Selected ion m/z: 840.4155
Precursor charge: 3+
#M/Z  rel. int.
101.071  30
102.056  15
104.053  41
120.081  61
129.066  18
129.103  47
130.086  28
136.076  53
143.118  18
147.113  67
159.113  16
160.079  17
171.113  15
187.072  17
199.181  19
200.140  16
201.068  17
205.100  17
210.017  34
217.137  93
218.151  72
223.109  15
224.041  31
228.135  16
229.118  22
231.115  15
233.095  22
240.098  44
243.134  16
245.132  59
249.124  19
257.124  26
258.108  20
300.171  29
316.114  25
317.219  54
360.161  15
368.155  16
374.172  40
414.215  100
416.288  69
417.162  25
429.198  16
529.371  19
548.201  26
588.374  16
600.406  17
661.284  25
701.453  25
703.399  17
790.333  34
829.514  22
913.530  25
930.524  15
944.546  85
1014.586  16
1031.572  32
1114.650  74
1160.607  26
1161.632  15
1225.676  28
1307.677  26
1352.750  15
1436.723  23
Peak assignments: 147.113 is y1; 218.151 is y2; 317.219 is y3; 159.113 is y3^2; 416.288 is y4; 529.371 is y5; 600.406 is y6; 701.453 is y7; 829.514 is y8; 944.546 is y9; 1114.650 is y11; 233.095 is b2; 548.201 is b5; 661.284 is b6; 790.333 is b7; 129.103 is y1-H2O; 130.086 is y1-NH3; 200.140 is y2-H2O; 1225.676 is y12-NH3; 1352.750 is y13-H2O; 205.100 is a2; 316.114 is int(DEA); 360.161 is int(EMV); 374.172 is int(IEM); 417.162 is int(TDEA); 429.198 is int(DEAI); 101.071 is imm. Q; 102.056 is imm. E; 104.053 is imm. M
Ranked matches:
  MTDEAIEMVEQQGLDQTAIVVAK	very strong, 99%
Theoretical neutral mass: 2518.2295 Da; Matched intensity: 50%; Bonds covered: 14 of 22; Protein's organism: Bacillus subtilis; Measured neutral mass: 2518.225 Da; Order not shown by the fragments: M1-T2, D3-A5, M8-Q12, G13-L14

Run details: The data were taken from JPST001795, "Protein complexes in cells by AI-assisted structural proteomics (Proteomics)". The sample is from Bacillus subtilis subsp. subtilis str. 168. Cells lysed with lysozyme and sonication, proteins precipitated with chloroform/methanol, reduced, alkylated with acrylamide and digested with LysC/trypsin, then cleaned on C18 StageTips; 90 min reversed-phase nanoLC on a Q Exactive HF with HCD. Sample conditions: strain: 168. Proteolysis: trypsin.